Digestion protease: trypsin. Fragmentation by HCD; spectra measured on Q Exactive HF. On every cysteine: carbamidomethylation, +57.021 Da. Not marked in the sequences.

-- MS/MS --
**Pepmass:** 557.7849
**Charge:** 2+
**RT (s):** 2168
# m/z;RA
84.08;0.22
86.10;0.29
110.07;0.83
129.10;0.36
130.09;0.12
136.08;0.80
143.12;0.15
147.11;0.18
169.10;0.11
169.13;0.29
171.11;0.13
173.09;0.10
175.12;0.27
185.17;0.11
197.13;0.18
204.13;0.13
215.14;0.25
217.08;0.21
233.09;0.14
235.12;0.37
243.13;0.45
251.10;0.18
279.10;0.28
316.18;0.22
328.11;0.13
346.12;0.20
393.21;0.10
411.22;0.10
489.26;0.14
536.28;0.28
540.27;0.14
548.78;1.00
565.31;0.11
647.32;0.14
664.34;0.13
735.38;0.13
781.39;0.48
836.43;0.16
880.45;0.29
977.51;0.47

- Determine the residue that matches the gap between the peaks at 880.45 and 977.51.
  Gap of 97.06 observed, consistent with residue mass 97.05 for proline (P).

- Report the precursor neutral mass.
  The m/z less the proton mass (1.00728), all multiplied by 2, is 1113.555 Da.

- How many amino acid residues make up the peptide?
  10 amino acid residues.

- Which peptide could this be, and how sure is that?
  {"HPVSELGGYR": 0.99}

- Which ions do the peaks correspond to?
  86.10  imm L/I
110.07  imm H
136.08  imm Y
143.12  LG-CO internal
169.13  PV-CO internal
171.11  LG internal
175.12  y1
197.13  PV internal
215.14  EL-CO internal
217.08  SE internal
235.12  b2
243.13  EL internal
489.26  y9++
548.78  p-H2O++
565.31  y5
781.39  y7
880.45  y8
977.51  y9
Likely co-fragmented peptide: YDTAQGGFAGK, 2+, precursor 557.76. Ions: y1 147.11, y2 204.13, b2 279.10, y6 536.28, y7 664.34, y8 735.38, y9 836.43